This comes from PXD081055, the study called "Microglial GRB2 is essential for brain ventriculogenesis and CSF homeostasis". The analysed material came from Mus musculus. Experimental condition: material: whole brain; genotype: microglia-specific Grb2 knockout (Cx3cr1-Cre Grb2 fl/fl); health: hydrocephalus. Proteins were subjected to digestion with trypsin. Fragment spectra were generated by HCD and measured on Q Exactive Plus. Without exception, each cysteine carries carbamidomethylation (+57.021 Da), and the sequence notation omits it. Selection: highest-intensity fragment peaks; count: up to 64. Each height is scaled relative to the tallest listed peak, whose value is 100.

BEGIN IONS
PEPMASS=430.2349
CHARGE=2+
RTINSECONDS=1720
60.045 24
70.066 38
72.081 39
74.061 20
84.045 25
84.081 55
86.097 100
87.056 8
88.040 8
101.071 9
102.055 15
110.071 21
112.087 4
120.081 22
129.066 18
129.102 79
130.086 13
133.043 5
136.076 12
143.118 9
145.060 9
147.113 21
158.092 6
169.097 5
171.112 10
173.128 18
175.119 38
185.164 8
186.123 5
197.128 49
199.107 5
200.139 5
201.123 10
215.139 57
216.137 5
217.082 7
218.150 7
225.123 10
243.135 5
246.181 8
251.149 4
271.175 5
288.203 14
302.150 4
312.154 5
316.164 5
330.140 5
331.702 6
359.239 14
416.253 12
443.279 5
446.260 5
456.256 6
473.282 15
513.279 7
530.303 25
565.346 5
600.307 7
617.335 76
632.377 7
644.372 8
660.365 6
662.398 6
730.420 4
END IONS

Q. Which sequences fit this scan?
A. EISGNALR, secure

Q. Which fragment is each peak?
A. 175.119 y1; 288.203 y2; 359.239 y3; 473.282 y4; 530.303 y5; 617.335 y6; 730.420 y7; 243.135 b2; 158.092 y1-NH3; 271.175 y2-NH3; 456.256 y4-NH3; 513.279 y5-NH3; 600.307 y6-NH3; 225.123 b2-H2O; 312.154 b3-H2O; 102.055 a1; 215.139 a2; 330.140 internal SGNA; 60.045 immonium S; 84.045 immonium E-H2O; 86.097 immonium L/I; 87.056 immonium N; 112.087 immonium R-NH3

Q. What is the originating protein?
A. Glutamate receptor ionotropic, NMDA 1 (Grin1, P35438), residues 253 to 260.

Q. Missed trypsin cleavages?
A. Missed cleavages: none.

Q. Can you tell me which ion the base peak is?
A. The annotation at m/z 86.097 is immonium L/I, which stands for the immonium ion of leucine or isoleucine.

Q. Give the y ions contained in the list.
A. y1, y2, y3, y4, y5, y6 and y7.